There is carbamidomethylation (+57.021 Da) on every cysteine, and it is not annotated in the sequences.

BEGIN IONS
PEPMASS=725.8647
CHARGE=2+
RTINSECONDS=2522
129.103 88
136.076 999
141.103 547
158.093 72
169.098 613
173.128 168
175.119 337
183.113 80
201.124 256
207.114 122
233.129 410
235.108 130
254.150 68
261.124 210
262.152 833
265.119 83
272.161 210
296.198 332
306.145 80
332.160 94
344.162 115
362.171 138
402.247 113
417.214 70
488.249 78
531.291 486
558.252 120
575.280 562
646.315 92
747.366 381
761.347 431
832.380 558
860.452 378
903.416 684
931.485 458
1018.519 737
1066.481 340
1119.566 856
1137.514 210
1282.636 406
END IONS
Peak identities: 136.076 imm. Y | 1119.566 y10 | 1018.519 y9 | 169.098 b2 | 141.103 a2 | 531.291 y4 | 931.485 y8 | 233.129 int. PY-CO | 1282.636 y11 | 747.366 y6 | 860.452 y7 | 175.119 y1 | 261.124 int. PY | 272.161 int. SAL | 362.171 int. PYT | 344.162 int. PYT-H2O | 402.247 y3 | 332.160 b3 | 646.315 y5 | 265.119 int. YT | 158.093 y1-NH3 | 254.150 int. SAL-H2O
Candidate peptides:
* APYTSALTDENIR (0.99)
Precursor error: +3.4 ppm | Intensity explained: 60% | Backbone bonds with an ion: 10 of 12 | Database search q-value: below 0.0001

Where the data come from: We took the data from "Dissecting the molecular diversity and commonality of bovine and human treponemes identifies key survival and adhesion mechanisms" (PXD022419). The sample: material: cell pellet. Enzyme used for proteolysis: trypsin. The peptides were measured on Q Exactive.